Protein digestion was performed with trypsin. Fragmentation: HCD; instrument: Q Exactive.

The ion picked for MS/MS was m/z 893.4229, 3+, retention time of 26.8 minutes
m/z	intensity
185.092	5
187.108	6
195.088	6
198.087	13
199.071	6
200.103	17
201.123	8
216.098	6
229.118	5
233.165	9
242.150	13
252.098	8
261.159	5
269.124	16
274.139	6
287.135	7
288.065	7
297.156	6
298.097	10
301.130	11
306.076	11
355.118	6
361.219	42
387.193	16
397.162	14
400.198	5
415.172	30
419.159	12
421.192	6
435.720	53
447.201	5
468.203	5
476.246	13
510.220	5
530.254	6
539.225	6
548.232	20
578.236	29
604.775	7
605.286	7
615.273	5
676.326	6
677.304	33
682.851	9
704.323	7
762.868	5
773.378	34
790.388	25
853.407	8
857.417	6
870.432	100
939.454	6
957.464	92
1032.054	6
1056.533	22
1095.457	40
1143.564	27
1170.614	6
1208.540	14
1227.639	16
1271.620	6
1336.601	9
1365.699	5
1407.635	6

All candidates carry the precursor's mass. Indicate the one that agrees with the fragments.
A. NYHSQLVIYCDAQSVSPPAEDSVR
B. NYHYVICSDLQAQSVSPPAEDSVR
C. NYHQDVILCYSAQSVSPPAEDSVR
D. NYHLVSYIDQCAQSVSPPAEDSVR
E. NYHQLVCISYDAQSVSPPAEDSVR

B fits best.

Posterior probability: 99%
Peaks accounted for:
185.092 → internal SP
187.108 → internal SV
198.087 → internal QS-H2O
200.103 → internal QA
201.123 → internal DL-CO
216.098 → internal QS
229.118 → internal DL
242.150 → internal LQ
269.124 → internal AQS-H2O
274.139 → internal SVS
287.135 → internal AQS
288.065 → internal CSD-H2O
301.130 → internal YH
306.076 → internal CSD
361.219 → y3
387.193 → y7(2+)
397.162 → b3-H2O
400.198 → internal HYV
415.172 → b3
419.159 → internal ICSD
435.720 → y8(2+)
447.201 → b7(2+)
476.246 → y4
510.220 → internal PPAED
539.225 → b9-H2O(2+)
548.232 → b9(2+)
578.236 → b4
604.775 → b10(2+)
605.286 → y5
676.326 → y6
677.304 → b5
704.323 → b12(2+)
773.378 → y7
790.388 → b6
853.407 → y8-NH3
870.432 → y8
939.454 → y9-H2O
957.464 → y9
1056.533 → y10
1095.457 → b9
1143.564 → y11
1208.540 → b10
1271.620 → y12
1336.601 → b11
1407.635 → b12